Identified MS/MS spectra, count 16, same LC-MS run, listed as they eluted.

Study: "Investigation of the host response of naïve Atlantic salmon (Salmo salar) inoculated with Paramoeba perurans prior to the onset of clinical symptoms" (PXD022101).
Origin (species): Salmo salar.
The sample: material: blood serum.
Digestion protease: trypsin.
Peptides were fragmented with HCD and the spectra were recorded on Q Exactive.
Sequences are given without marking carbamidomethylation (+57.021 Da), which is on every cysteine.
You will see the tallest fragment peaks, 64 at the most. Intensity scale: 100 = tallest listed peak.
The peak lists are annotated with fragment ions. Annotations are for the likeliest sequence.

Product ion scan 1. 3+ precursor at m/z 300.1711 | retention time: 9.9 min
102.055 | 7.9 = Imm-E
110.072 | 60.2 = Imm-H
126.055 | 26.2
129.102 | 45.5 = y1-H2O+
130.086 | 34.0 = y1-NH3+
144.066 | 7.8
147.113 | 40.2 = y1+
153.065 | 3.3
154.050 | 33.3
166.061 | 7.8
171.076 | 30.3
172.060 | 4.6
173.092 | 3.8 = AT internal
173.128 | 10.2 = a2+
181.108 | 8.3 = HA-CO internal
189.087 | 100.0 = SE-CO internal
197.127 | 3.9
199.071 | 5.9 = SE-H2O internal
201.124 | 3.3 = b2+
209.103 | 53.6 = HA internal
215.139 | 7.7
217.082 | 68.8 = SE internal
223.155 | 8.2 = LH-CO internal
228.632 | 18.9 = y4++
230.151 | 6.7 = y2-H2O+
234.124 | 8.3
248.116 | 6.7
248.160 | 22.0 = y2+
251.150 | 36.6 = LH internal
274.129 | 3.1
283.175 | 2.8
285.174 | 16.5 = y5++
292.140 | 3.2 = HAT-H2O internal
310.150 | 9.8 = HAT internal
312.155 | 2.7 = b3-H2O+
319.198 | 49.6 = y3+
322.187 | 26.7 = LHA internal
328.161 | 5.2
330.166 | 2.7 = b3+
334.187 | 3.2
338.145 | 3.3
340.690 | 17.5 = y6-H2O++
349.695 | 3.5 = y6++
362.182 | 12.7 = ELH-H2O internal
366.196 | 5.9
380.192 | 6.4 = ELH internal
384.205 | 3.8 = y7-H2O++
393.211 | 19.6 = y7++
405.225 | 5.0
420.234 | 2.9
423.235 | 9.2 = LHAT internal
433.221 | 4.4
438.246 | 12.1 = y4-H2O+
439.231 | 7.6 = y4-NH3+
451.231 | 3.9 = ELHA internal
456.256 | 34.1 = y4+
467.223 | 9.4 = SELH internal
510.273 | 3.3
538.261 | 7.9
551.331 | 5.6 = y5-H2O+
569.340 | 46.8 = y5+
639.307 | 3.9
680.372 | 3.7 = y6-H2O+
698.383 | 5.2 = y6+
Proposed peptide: LSELHATK - 99%

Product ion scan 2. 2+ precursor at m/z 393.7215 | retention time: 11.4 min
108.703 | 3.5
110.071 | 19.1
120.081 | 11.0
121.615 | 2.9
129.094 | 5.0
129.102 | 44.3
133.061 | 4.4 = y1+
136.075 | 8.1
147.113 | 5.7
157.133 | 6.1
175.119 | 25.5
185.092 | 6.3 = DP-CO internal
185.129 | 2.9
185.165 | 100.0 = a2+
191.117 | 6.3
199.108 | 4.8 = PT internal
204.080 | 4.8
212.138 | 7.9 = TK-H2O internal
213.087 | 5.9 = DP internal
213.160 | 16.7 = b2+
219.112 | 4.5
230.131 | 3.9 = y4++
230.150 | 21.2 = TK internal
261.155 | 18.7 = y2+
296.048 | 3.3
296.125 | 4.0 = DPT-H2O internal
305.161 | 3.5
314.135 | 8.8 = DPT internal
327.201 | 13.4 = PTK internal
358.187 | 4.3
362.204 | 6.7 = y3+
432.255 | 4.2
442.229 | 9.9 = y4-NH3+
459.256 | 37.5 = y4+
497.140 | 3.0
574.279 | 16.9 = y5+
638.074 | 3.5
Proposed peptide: VIDPTKN - 95%

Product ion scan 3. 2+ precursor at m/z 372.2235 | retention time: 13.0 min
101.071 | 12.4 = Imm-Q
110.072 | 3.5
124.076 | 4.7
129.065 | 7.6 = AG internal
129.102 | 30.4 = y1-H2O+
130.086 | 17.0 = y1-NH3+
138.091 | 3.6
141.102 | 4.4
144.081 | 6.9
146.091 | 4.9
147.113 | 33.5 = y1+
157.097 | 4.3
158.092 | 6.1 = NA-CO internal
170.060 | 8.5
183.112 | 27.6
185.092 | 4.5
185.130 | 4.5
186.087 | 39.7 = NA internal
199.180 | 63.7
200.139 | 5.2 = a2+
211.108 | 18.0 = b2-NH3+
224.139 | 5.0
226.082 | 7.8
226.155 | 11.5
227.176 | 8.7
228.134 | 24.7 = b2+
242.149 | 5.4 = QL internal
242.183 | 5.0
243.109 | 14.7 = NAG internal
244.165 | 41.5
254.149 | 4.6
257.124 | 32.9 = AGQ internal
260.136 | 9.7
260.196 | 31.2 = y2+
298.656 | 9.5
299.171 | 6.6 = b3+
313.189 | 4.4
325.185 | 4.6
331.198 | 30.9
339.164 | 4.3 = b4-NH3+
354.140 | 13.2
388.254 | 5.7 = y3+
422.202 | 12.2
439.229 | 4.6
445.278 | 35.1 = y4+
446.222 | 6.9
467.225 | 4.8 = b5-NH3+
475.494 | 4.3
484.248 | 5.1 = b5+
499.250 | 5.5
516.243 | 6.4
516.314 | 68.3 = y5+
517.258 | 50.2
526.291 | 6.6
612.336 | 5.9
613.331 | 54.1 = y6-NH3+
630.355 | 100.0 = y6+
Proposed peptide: INAGQLK - 99%

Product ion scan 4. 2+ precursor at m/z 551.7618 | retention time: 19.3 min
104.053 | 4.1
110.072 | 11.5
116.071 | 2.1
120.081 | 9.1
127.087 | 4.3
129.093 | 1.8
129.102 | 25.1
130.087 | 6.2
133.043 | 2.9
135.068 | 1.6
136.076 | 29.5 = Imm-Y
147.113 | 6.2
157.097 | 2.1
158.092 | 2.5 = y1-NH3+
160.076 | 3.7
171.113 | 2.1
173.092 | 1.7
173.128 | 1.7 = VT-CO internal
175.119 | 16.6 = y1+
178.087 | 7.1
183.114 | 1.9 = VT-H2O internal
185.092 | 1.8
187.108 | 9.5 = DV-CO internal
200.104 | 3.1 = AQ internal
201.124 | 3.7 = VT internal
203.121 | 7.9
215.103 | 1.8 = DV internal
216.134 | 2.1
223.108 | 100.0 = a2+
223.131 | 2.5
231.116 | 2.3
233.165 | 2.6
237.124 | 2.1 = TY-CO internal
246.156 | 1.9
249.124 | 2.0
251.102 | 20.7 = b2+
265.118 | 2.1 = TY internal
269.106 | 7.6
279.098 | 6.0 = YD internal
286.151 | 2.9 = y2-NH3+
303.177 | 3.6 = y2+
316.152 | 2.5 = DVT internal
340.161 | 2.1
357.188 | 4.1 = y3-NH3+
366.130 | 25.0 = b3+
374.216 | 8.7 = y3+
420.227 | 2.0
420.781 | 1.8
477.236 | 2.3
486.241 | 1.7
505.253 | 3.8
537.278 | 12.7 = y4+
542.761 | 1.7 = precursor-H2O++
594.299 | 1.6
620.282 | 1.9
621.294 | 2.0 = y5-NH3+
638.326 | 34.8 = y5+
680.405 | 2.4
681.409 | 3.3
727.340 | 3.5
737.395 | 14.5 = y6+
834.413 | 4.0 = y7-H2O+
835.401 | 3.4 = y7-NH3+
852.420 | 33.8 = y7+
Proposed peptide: SYDVTYAQR - 99%

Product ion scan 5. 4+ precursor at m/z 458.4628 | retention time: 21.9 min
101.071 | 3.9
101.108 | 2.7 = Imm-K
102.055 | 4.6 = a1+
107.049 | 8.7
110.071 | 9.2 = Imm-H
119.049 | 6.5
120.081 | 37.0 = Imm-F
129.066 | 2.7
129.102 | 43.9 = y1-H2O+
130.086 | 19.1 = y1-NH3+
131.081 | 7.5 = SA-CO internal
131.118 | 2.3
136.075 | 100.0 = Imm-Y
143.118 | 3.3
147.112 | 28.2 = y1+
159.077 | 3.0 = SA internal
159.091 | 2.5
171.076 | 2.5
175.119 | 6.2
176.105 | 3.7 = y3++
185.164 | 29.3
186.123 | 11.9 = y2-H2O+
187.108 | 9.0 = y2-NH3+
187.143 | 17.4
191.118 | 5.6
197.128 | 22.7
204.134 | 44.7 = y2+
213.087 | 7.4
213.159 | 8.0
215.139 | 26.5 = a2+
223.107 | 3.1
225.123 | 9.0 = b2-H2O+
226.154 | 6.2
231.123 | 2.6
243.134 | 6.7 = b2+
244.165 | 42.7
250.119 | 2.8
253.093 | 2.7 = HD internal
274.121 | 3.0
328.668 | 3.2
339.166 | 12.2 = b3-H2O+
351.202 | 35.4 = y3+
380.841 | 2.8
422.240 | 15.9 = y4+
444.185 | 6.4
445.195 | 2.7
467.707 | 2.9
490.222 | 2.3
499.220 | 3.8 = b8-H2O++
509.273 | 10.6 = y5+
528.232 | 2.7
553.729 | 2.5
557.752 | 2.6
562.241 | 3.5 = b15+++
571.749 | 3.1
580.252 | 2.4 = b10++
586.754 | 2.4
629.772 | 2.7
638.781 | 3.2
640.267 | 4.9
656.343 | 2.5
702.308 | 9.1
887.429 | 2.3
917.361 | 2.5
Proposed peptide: ELNYKHDDGSYSAFGK - 90%

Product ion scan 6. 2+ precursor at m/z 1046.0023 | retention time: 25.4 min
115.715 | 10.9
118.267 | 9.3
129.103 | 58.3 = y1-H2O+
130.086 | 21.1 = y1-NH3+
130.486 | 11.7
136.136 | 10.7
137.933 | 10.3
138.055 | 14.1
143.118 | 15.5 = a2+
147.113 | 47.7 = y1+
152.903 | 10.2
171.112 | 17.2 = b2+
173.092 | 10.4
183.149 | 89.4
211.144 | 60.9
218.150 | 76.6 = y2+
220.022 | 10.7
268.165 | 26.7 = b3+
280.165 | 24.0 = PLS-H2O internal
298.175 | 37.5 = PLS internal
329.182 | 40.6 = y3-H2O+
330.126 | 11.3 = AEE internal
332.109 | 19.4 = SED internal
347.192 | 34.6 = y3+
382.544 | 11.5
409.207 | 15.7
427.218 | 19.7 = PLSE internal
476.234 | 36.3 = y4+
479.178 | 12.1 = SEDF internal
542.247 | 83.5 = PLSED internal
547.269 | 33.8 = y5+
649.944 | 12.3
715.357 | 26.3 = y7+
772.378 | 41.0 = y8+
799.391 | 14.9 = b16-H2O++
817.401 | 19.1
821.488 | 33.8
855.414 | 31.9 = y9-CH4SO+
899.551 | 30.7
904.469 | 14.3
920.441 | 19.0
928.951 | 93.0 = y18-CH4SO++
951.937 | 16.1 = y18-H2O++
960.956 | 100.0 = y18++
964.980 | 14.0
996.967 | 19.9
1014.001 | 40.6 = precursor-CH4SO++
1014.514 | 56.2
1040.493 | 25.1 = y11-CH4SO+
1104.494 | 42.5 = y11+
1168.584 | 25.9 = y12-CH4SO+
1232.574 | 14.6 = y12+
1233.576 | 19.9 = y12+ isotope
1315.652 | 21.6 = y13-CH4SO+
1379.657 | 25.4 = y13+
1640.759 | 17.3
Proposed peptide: VAPLSEDFKGQM(ox)GPAAEEAK - 99%

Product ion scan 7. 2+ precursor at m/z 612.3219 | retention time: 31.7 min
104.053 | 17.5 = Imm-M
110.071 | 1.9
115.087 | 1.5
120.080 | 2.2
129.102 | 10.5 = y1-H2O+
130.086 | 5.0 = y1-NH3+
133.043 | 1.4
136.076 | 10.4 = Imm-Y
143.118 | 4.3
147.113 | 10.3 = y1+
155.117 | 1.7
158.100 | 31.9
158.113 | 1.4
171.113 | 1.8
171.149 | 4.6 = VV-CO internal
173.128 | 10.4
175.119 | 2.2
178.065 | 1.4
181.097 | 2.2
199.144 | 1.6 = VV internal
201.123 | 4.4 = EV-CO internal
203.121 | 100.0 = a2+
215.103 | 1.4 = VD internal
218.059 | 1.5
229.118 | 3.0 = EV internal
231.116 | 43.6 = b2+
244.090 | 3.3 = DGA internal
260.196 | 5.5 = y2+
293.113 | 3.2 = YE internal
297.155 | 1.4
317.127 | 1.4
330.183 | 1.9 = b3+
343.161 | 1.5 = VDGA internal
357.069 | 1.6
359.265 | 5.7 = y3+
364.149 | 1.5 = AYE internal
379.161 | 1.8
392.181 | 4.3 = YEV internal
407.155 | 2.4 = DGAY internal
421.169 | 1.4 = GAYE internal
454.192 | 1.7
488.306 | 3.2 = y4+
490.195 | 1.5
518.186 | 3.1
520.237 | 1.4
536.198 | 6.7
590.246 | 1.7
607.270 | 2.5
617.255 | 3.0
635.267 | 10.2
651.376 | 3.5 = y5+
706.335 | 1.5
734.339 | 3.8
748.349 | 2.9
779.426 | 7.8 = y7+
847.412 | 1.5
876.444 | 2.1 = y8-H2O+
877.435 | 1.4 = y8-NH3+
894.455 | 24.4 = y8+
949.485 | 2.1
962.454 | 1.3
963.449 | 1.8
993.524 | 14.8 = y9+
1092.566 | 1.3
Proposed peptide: MVVDGAYEVIK - 99%

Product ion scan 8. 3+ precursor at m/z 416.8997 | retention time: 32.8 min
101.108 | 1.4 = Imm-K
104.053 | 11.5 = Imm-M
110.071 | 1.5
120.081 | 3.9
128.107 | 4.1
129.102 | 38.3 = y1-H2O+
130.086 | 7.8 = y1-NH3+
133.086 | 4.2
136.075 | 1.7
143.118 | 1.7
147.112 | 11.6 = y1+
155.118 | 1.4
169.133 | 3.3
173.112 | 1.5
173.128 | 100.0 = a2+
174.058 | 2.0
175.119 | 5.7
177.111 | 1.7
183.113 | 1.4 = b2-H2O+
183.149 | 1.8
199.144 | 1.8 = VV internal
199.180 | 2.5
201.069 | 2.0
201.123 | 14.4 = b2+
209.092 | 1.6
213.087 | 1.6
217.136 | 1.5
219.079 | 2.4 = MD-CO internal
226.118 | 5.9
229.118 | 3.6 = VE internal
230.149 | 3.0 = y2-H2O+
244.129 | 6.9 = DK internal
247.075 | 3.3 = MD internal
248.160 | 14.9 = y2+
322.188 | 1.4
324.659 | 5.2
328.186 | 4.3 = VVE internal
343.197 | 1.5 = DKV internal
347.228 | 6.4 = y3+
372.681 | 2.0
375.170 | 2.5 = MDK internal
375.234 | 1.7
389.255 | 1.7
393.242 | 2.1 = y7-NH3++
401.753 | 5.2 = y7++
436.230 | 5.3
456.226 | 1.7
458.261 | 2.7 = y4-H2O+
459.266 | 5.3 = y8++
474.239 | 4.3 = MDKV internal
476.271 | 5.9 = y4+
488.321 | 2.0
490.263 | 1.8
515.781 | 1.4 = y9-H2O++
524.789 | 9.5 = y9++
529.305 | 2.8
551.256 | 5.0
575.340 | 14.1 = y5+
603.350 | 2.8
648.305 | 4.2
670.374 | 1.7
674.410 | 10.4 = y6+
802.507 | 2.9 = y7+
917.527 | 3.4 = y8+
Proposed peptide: SLMDKVVEVTK - 99%

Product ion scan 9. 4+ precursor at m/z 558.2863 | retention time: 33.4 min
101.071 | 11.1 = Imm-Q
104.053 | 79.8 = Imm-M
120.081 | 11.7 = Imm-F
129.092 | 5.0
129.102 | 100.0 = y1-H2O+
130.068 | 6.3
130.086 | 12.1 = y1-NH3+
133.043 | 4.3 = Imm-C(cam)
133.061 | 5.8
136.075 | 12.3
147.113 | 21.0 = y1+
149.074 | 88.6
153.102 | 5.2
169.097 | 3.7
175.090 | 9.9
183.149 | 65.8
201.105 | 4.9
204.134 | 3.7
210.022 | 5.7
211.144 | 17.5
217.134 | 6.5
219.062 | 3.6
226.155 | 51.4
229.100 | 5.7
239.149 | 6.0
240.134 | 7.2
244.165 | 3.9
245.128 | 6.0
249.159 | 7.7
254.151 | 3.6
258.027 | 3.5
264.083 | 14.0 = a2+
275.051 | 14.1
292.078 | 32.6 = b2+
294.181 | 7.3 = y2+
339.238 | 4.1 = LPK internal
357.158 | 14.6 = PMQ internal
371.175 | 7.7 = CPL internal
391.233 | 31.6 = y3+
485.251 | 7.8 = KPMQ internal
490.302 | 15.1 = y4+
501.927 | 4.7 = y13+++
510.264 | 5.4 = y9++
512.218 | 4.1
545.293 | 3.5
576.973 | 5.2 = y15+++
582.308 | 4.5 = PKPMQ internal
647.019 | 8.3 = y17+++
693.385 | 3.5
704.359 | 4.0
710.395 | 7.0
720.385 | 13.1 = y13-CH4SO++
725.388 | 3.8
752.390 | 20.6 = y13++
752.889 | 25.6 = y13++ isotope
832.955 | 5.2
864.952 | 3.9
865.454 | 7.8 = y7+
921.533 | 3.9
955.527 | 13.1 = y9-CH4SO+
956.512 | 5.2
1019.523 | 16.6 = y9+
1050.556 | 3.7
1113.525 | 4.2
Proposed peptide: MCPLPKPMQKPGM(ox)IDVPFK - 99%

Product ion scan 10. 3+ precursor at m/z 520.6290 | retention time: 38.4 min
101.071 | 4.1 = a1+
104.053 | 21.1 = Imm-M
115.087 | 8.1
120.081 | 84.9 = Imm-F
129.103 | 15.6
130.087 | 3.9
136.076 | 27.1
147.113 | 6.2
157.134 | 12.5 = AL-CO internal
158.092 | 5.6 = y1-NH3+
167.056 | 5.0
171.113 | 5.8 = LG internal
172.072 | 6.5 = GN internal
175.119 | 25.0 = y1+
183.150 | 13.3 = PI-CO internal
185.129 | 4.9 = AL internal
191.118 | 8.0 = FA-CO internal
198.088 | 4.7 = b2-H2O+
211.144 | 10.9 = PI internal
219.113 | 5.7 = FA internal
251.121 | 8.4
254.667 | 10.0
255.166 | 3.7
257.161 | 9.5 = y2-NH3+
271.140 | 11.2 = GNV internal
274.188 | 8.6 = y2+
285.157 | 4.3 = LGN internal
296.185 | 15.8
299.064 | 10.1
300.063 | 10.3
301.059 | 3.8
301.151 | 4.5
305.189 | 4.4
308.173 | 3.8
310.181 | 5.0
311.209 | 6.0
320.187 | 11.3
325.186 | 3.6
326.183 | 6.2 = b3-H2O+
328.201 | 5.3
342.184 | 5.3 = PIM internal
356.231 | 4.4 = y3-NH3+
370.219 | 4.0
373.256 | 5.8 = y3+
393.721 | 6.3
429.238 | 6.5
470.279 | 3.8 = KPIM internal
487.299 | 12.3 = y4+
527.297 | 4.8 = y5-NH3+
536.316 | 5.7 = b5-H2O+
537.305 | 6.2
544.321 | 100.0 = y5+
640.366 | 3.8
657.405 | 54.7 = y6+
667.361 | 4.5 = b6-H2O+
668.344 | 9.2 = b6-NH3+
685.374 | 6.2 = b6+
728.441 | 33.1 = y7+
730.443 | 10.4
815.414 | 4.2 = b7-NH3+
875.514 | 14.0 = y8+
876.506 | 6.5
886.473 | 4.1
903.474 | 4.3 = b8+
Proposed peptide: QSKPIMFALGNVVR - 99%

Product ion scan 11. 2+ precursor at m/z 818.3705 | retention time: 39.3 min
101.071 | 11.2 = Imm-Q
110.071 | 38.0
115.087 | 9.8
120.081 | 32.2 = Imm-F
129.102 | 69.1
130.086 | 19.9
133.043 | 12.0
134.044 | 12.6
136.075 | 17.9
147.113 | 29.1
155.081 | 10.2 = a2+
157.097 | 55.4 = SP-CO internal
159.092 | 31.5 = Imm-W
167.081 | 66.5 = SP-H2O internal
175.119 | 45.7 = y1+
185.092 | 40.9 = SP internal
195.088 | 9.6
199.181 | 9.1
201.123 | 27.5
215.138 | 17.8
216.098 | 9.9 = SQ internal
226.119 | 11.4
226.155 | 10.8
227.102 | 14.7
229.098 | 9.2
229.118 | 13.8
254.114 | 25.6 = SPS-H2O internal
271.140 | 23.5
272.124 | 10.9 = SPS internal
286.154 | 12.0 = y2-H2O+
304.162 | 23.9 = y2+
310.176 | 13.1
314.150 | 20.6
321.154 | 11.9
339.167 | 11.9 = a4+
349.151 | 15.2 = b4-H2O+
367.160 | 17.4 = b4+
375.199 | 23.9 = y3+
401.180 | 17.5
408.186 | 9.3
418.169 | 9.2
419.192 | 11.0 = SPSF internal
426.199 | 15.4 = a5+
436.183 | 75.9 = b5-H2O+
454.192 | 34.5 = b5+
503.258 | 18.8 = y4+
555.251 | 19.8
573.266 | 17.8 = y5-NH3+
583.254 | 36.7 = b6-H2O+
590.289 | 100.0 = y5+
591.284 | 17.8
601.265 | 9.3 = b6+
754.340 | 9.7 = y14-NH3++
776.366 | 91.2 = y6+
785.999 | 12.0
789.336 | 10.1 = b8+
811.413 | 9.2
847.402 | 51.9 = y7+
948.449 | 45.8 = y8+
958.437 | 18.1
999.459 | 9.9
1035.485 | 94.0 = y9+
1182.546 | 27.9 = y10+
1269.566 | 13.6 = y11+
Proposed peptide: (pyro)-QASPSFSTAWSQAER - 99%

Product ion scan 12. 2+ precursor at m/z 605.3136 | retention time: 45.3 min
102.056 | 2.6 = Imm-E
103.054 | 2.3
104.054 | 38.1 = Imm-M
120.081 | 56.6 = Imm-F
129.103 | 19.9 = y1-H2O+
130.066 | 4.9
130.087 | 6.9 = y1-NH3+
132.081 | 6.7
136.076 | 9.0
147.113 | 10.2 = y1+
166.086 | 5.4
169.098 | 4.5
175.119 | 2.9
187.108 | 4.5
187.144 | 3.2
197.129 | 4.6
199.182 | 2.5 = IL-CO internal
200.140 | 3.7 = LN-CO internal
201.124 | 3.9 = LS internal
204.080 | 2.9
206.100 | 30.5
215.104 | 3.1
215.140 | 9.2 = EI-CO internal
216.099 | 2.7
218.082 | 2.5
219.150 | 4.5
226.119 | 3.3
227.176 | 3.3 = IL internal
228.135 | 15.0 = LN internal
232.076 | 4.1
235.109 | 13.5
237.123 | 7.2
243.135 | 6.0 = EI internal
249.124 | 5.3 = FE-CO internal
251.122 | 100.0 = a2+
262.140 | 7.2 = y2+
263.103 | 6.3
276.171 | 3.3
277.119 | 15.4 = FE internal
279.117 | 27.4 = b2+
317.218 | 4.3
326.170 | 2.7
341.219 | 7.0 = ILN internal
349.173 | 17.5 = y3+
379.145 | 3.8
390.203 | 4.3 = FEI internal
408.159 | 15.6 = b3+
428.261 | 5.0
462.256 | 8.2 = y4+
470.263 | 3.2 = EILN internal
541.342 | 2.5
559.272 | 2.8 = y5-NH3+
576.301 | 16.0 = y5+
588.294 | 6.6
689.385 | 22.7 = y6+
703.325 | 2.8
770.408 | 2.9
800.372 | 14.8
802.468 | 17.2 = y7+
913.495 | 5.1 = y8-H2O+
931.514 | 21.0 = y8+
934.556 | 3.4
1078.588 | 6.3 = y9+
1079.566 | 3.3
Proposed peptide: MFEILNLSDK - 99%

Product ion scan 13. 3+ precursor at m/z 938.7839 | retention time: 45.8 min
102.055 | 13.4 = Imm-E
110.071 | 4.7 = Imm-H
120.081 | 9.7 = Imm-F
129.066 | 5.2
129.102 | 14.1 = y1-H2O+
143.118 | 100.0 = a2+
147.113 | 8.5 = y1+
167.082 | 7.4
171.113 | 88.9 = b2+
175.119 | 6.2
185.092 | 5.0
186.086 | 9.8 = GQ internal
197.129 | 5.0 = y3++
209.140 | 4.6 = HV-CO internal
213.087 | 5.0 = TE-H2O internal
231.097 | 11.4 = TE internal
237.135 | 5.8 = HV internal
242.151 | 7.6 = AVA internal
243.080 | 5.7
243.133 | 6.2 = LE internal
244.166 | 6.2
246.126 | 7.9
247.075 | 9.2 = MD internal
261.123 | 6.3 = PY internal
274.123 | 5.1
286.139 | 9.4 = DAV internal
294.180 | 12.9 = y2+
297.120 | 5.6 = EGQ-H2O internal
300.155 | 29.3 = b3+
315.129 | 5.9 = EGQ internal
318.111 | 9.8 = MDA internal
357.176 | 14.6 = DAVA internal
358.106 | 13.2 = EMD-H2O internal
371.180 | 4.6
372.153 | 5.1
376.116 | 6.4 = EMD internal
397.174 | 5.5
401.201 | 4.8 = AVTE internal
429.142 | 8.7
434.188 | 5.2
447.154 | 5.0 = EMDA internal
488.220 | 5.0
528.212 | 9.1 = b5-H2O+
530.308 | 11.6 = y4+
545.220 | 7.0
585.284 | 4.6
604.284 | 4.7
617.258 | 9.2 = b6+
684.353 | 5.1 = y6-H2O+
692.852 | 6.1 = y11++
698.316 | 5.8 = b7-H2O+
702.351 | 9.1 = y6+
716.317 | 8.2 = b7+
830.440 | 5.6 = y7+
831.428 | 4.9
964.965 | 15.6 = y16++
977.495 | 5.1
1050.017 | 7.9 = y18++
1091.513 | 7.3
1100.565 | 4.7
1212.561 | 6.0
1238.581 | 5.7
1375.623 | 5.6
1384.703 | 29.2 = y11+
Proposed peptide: GLEMDAVAVTEEGQPYFFKGDHVFK - 99%

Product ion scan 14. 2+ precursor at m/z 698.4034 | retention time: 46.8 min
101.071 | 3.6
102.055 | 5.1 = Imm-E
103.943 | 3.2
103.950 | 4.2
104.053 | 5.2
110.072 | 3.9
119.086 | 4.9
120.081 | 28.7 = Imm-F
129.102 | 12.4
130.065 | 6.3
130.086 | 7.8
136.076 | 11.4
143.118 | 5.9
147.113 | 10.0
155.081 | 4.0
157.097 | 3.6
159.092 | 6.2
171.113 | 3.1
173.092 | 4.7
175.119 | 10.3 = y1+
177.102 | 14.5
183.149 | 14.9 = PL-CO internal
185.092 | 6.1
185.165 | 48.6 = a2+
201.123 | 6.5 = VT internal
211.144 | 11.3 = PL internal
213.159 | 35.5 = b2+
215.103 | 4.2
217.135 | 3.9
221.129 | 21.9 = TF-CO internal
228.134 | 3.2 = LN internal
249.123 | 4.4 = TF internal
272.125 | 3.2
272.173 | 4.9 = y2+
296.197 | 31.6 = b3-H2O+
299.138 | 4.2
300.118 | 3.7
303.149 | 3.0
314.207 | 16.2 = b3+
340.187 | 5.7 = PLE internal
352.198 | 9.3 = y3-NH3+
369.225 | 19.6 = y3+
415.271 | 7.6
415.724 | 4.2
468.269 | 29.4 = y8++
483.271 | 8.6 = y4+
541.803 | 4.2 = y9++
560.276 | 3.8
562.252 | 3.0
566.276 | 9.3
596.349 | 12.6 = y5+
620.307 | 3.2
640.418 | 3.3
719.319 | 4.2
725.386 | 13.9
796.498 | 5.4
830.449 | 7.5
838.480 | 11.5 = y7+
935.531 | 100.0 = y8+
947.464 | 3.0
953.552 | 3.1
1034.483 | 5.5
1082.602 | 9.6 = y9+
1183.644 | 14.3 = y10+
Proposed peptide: LVTFPLELNPPR - 99%

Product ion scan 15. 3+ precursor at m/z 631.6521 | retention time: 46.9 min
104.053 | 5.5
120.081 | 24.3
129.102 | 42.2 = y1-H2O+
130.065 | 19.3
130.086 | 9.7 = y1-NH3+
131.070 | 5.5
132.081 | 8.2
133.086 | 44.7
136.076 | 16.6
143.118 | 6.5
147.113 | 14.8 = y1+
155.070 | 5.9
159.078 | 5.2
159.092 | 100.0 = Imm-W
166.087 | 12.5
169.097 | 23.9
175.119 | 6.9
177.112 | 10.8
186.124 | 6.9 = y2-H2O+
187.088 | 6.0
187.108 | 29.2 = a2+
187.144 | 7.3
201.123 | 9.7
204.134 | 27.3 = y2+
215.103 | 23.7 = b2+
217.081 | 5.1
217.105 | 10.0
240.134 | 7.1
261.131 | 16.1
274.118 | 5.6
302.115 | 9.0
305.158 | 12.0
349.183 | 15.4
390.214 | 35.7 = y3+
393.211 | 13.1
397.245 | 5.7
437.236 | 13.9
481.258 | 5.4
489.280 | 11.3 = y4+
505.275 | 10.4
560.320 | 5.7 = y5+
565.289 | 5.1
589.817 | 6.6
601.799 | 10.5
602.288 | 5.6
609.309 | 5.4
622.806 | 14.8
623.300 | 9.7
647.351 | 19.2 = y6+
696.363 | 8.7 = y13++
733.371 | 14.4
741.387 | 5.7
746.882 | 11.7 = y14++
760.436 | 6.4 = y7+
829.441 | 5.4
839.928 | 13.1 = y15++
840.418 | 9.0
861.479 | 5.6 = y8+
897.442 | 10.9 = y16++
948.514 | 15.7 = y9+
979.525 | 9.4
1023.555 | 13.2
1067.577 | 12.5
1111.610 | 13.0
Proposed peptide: VDWTDAEKSTISAVWGK - 99%

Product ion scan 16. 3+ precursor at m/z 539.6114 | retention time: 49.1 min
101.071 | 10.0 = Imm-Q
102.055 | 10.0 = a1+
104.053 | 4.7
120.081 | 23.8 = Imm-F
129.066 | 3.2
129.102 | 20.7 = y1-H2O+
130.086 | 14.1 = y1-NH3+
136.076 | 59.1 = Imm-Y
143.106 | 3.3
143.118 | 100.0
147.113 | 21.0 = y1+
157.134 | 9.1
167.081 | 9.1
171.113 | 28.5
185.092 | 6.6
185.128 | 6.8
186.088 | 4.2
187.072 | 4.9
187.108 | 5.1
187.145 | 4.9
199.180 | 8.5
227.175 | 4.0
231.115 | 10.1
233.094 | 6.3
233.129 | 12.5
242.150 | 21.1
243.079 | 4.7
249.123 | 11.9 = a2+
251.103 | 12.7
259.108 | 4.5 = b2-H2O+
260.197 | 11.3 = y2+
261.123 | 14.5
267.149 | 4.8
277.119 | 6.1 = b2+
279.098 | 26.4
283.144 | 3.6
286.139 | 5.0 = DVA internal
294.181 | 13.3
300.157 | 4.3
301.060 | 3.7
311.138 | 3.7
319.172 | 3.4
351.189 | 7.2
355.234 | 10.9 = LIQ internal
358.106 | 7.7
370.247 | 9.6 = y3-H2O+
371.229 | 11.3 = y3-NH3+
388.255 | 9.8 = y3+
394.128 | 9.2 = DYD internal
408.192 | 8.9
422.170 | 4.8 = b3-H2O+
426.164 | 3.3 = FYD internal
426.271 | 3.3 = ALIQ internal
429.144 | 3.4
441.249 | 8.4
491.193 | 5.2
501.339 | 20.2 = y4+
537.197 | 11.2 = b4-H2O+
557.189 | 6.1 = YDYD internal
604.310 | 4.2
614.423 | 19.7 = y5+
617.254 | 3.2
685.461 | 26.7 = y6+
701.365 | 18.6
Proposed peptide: EFYDYDVALIQLK - 99%